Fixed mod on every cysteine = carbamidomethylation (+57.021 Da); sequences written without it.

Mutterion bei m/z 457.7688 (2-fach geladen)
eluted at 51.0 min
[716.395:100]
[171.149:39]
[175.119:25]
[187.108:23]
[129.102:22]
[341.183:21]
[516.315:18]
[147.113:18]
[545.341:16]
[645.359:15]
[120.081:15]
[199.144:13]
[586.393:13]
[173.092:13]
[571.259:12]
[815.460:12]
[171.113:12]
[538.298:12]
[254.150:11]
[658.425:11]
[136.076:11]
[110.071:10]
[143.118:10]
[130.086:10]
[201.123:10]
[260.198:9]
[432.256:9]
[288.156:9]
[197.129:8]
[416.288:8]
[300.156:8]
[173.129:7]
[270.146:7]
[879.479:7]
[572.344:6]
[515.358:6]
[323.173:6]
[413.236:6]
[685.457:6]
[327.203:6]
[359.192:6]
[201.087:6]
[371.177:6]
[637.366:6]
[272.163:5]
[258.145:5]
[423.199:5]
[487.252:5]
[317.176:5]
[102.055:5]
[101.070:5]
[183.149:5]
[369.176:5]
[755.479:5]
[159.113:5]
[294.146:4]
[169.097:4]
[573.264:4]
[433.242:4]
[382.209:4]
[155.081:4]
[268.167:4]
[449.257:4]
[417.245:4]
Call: VVAEVLER
Chance of being right: 99%
Mods: none | Chemical formula: C40H71N11O13 | Calculated monoisotopic mass: 913.5233 Da | Mass error: -0.3 ppm | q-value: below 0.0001 | Protein: Aldehyde dehydrogenase domain-containing protein (g.31465, A0A1B6F4B8)
Ion assignments: {"102.055": "imm. E", "171.149": "a2", "175.119": "y1", "199.144": "b2", "300.156": "int(VAE)", "417.245": "y3", "449.257": "prec-NH3 2+", "516.315": "y4", "645.359": "y5", "716.395": "y6", "815.460": "y7"}
Likely also present: CPIIAVSR (2+), giving b3 371.177, y4 432.256, y5 545.341, y6 658.425, y7 755.479

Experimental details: The sample: organism: Cuerna striata; material: spermatostyles (pooled from several males); extract: SDS-PAGE gel slice, in-gel tryptic digest; fraction: gel slice 3. The protease used was trypsin. These spectra were measured on Orbitrap Fusion Lumos.